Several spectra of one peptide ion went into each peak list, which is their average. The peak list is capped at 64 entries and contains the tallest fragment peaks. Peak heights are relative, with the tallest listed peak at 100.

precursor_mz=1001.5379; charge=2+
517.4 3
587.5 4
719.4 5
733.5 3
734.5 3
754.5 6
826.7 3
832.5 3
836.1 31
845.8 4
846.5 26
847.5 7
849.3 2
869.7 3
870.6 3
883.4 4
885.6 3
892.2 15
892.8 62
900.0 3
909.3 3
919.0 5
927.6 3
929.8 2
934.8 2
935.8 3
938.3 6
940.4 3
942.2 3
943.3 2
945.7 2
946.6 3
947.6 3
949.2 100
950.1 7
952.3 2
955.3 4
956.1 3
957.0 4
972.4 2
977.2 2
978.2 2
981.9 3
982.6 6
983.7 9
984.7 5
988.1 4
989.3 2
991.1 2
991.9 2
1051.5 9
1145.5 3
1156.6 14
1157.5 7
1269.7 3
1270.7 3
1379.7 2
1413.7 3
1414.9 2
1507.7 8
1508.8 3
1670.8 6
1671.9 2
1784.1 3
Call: [+304.2054]-VISELPSDSFGAYIIS
Confidence: highly likely, 90%
Formula: C85[13C]7H144N19[15N]O29
Monoisotopic mass: 2001.0613 Da
Share of listed intensity explained: 20%
Cleavages seen: 9 of 15
Source protein: Phosphoenolpyruvate carboxylase 2 (PPC2, Q5GM68)
Taxon: Arabidopsis thaliana
Fragment assignments:
517.4	b2
733.5	b4
846.5	b5
847.5	b5 iso1
972.4	y9
1145.5	b8
1156.6	y11
1157.5	y11 iso1
1269.7	y12
1379.7	b10
1507.7	b12
1508.8	b12 iso1
1670.8	b13
1671.9	b13 iso1
1784.1	b14

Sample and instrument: Source species: Arabidopsis thaliana. Fragmentation by CID. Expect fragment mass errors of up to 0.5 m/z.